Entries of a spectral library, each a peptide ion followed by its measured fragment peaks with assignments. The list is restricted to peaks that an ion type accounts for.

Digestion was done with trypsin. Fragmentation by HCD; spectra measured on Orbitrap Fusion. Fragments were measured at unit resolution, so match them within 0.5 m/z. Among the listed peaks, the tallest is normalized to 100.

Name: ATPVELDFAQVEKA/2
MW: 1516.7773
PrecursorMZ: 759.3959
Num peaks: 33
145.10 17 a2
173.08 15 b2
200.11 8 y2-H2O
201.10 10 y2-NH3
218.13 32 y2
252.05 12 b3-H2O
329.12 9 y3-H2O
341.20 5 a4
347.20 20 y3
428.20 6 y4-H2O
446.21 20 y4
498.22 7 b5
557.21 7 y5-NH3
574.24 12 y5
645.27 19 y6
646.29 6 y6+i
664.36 12 y12-H2O^2
673.53 100 y12^2
726.45 24 b7
792.34 23 y7
793.37 11 y7+i
907.37 42 y8
908.34 20 y8+i
1020.47 49 y9
1021.43 22 y9+i
1131.48 10 y10-H2O
1149.54 86 y10
1150.52 50 y10+i
1248.57 22 y11
1249.63 17 y11+i
1327.78 2 y12-H2O
1345.65 28 y12
1346.62 18 y12+i
Confidence in the match: firm

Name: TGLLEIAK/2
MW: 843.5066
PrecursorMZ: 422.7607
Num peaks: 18
131.10 33 a2
147.14 31 y1
159.06 55 b2
218.15 50 y2
272.17 24 b3
313.16 5 y3-H2O
314.16 7 y3-NH3
331.22 41 y3
385.25 7 b4
442.25 15 y4-H2O
460.22 52 y4
461.18 9 y4+i
573.32 100 y5
574.32 23 y5+i
686.37 41 y6
687.37 10 y6+i
743.43 62 y7
744.39 18 y7+i
Confidence in the match: firm

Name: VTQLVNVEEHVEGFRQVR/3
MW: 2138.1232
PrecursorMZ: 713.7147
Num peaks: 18
157.14 11 y1-H2O
173.13 14 a2
175.13 10 y1
183.09 13 b2-H2O
201.13 14 b2
311.13 21 b3-H2O
329.13 15 b3
425.27 5 b4-NH3
442.27 13 b4
564.50 14 y9^2
628.89 11 y10^2
742.96 23 y12^2
800.06 85 y13^2
849.58 100 y14^2
906.12 72 y15^2
970.17 45 y16^2
1020.60 14 y17^2
1239.59 2 y10-NH3
Confidence in the match: firm